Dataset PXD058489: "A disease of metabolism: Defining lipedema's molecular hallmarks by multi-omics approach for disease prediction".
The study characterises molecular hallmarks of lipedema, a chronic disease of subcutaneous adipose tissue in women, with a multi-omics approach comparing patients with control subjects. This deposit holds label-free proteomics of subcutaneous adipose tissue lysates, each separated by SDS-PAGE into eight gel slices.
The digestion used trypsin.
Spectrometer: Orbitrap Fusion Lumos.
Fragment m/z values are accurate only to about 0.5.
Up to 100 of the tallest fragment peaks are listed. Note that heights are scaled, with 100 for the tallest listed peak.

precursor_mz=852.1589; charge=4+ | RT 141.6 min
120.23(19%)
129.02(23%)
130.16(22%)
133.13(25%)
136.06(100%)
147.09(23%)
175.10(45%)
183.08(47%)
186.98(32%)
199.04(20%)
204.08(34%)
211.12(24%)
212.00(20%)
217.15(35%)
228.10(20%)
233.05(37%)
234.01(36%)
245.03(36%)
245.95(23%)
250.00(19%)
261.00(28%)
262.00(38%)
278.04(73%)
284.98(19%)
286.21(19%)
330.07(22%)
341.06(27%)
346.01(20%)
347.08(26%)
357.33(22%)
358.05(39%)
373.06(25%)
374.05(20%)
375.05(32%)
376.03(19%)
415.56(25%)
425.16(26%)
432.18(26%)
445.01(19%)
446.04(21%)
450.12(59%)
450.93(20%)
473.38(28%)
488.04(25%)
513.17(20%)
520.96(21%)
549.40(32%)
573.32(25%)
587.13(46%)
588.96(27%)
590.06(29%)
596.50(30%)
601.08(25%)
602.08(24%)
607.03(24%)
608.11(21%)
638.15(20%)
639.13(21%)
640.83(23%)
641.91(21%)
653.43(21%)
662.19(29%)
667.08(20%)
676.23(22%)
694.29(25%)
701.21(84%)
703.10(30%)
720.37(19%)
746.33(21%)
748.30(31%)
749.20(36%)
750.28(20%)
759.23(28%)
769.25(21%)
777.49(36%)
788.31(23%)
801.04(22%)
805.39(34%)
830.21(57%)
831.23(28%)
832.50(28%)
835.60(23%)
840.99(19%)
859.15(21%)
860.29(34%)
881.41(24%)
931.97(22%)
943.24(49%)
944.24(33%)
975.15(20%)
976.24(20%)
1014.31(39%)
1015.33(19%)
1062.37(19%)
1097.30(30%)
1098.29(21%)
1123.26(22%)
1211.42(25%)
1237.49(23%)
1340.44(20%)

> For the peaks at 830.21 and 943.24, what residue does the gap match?
For a gap of 113.03, the match is leucine or isoleucine (L/I), with residue mass 113.08.

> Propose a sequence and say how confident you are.
FPLYNLGFGNNLNYNFLENM[+15.9949]ALENHGFAR
Assignment confidence: firm
Could also be: n/a

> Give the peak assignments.
immonium Y: 136.06
y1: 175.10
b2: 245.03
a3: 330.07
b3: 358.05
y3-H2O: 375.05
y7^2: 415.56
y4: 450.12
y4 M+1: 450.93
y5: 587.13
y11^2: 638.15
y6: 701.21
b6: 748.30
y13^2: 759.23
b7-NH3: 788.31
b14-H2O^2 or b7: 805.39
y7: 830.21
y7 M+1: 831.23
y8: 943.24
y8 M+1: 944.24
y9: 1014.31
y9 M+1: 1015.33
b11: 1237.49

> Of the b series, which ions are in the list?
b2, b3, b6 and b11.